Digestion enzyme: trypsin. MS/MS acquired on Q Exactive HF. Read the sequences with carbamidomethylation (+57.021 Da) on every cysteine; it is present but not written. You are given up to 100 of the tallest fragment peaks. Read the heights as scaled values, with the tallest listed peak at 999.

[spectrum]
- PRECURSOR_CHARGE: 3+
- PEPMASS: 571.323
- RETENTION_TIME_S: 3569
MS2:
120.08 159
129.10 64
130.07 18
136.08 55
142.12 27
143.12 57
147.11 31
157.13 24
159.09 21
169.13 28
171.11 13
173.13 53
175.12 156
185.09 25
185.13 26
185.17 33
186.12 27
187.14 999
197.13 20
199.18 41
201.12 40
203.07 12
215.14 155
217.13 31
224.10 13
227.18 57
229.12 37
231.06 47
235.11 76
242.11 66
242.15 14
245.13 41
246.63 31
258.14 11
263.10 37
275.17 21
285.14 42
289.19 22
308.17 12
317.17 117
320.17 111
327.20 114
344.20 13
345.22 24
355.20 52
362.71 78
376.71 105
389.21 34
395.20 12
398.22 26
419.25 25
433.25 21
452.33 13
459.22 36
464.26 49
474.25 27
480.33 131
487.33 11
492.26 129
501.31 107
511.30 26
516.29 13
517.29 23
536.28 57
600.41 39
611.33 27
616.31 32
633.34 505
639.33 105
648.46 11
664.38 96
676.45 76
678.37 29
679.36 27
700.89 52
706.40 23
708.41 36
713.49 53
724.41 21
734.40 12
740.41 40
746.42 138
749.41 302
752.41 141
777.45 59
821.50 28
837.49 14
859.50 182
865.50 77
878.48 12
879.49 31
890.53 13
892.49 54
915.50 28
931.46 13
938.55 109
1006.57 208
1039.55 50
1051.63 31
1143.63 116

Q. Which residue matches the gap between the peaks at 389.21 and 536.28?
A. For a gap of 147.07, the match is phenylalanine (F), with residue mass 147.07.

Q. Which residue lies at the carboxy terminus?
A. It is arginine (R).

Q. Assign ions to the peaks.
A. {"y_1": 175.12, "y_3": 389.21, "y_4": 536.28, "y_5": 633.34, "y_5++": 317.17, "y_6": 746.42, "y_7": 859.50, "y_8": 1006.57, "y_9": 1143.63, "y_12++": 700.89, "y_13++": 749.41, "b_2": 215.14, "y_5-NH3": 616.31, "y_13-H2O++": 740.41, "b_2-H2O": 197.13, "a_2": 187.14, "internal GI-CO": 143.12, "internal GI": 171.11, "internal PS": 185.09, "internal LI-CO": 199.18, "internal PF-CO": 217.13, "internal PSG-H2O": 224.10, "internal LI": 227.18, "internal PSG": 242.11, "internal PF": 245.13, "internal SGI": 258.14, "internal HF": 285.14, "internal GIH": 308.17, "internal PFV": 344.20, "internal LPSG": 355.20, "internal SGIH": 395.20, "internal IHF": 398.22, "internal PFVD": 459.22, "internal PSGIH": 492.26, "internal IHFL": 511.30, "internal PSGIHF": 639.33, "immonium F": 120.08}

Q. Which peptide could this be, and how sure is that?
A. TLPSGIHFLIPFVDR (confident)

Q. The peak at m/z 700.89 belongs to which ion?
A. What appears at m/z 700.89 is y_12++, namely the last 12 residues (SGIHFLIPFVDR), charge 2+.

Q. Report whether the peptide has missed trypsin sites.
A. Count: 0.

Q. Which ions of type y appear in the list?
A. y1, y3, y4, y5, y6, y7, y8, y9, y12 and y13.

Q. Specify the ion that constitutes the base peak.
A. m/z 187.14 is identified as a_2, representing the first 2 residues (TL), charge 1+, minus CO.